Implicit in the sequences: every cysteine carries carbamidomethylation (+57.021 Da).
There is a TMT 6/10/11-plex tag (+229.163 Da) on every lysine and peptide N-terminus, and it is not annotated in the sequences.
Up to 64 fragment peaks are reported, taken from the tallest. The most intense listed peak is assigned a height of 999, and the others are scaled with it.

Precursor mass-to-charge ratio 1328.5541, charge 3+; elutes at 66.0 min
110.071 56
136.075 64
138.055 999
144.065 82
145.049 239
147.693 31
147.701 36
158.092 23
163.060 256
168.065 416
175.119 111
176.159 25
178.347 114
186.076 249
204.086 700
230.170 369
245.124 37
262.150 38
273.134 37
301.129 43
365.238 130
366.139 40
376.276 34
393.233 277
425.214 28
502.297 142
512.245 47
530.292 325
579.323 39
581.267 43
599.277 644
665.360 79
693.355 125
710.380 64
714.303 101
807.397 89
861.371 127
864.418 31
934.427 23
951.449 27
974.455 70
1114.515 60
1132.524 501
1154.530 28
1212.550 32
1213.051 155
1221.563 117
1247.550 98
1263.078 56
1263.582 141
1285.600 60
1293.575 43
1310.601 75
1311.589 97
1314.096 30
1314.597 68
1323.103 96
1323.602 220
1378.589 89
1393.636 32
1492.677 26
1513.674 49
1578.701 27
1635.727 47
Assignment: YHYN(HexNAc2Hex7)GSLMDGTLFDSSYSR with an M+1 precursor
Conf.: 0.90
Next best: nothing close
Formula: C163[13C]4H253N28[15N]O80S
Intensity explained: 81%
Measured neutral mass: 3982.640 Da (M+1 peak)
Order not shown by the fragments: G10-T11
Matched peaks: [(110.071, "imm H"), (136.075, "imm Y"), (138.055, "HexNAc fragment"), (144.065, "HexNAc fragment"), (158.092, "y1-NH3"), (168.065, "HexNAc-2H2O"), (175.119, "y1"), (186.076, "HexNAc-H2O"), (204.086, "HexNAc"), (230.170, "tag ion"), (245.124, "y2-NH3"), (262.150, "y2"), (273.134, "internal HY-CO"), (301.129, "internal HY"), (365.238, "a1"), (366.139, "HexHexNAc"), (393.233, "b1"), (425.214, "y3"), (502.297, "a2"), (512.245, "y4"), (530.292, "b2"), (581.267, "y5-H2O"), (599.277, "y5"), (665.360, "a3"), (693.355, "b3"), (714.303, "y6"), (807.397, "b4"), (861.371, "y7"), (864.418, "b5"), (934.427, "b6-NH3"), (951.449, "b6"), (974.455, "y8"), (1114.515, "y10-H2O"), (1132.524, "y10"), (1221.563, "Y0 2+"), (1247.550, "y11"), (1293.575, "b9-NH3"), (1310.601, "b9"), (1323.103, "Y1 2+"), (1323.602, "Y1 2+ isotope"), (1378.589, "y12"), (1578.701, "y14"), (1635.727, "y15")]

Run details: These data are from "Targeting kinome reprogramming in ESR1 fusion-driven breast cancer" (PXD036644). The study's record names Homo sapiens and Mus musculus. Sample conditions: material: patient-derived xenograft tumor; clinical group: ER-positive breast cancer; fraction: 04. Enzyme: trypsin. Which instrument and fragmentation? LTQ Orbitrap and HCD.